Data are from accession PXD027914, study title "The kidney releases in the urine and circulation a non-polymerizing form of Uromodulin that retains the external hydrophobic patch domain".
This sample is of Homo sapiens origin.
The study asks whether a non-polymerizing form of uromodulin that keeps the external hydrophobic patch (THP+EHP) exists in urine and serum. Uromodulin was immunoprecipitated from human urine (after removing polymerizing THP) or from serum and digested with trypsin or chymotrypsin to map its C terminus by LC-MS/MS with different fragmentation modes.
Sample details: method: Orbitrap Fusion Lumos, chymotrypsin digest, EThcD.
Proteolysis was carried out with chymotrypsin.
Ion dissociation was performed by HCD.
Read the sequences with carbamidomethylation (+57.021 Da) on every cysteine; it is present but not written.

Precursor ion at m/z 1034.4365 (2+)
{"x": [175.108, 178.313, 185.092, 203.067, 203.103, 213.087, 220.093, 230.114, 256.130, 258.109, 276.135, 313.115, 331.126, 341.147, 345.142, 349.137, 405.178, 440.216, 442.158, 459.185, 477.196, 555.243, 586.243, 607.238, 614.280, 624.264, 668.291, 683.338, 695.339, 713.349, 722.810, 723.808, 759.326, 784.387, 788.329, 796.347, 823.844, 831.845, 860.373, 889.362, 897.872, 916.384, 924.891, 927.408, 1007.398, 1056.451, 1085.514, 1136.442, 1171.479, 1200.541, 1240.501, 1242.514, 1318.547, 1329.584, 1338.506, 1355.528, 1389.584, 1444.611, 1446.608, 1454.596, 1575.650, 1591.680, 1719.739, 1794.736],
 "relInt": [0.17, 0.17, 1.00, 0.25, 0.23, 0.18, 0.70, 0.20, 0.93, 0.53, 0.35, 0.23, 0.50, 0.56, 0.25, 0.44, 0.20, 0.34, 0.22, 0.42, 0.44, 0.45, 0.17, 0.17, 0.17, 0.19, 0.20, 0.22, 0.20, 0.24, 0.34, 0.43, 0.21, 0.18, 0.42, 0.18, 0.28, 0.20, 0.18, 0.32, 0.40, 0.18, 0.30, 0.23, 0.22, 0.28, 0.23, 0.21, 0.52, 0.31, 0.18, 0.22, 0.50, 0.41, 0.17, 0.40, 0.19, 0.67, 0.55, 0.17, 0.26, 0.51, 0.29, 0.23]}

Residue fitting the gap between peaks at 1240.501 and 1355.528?
The two peaks differ by 115.027; this matches aspartate (D), residue mass 115.027.

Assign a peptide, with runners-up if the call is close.
TTAPDQVDKEDEDFQESN (near certain, 99%)

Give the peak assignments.
220.093  y2 +SN
349.137  y3 +E
477.196  y4 +Q
624.264  y5 +F
1240.501  y10
1355.528  y11 +D
1454.596  y12 +V
1794.736  y15 +PDQ
897.872  y15++
203.103  b2 +TT
614.280  b6
713.349  b7 +V
1085.514  b10 +DKE
1200.541  b11 +D
1329.584  b12 +E
1444.611  b13 +D
722.810  b13++
1591.680  b14 +F
796.347  b14++
1719.739  b15 +Q
860.373  b15++
924.891  b16++ +E
203.067  y2-NH3
331.126  y3-H2O
459.185  y4-H2O
607.238  y5-NH3
1338.506  y11-NH3
889.362  y15-NH3++
185.092  b2-H2O
256.130  b3-H2O
695.339  b7-H2O
916.384  b16-NH3++
175.108  a2
213.087  int. PD
230.114  int. QE-CO
258.109  int. QE
276.135  int. FQ
341.147  int. PDQ
345.142  int. QES
405.178  int. FQE
440.216  int. PDQV
555.243  int. PDQVD
683.338  int. PDQVDK

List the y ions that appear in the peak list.
y2, y3, y4, y5, y10, y11, y12 and y15.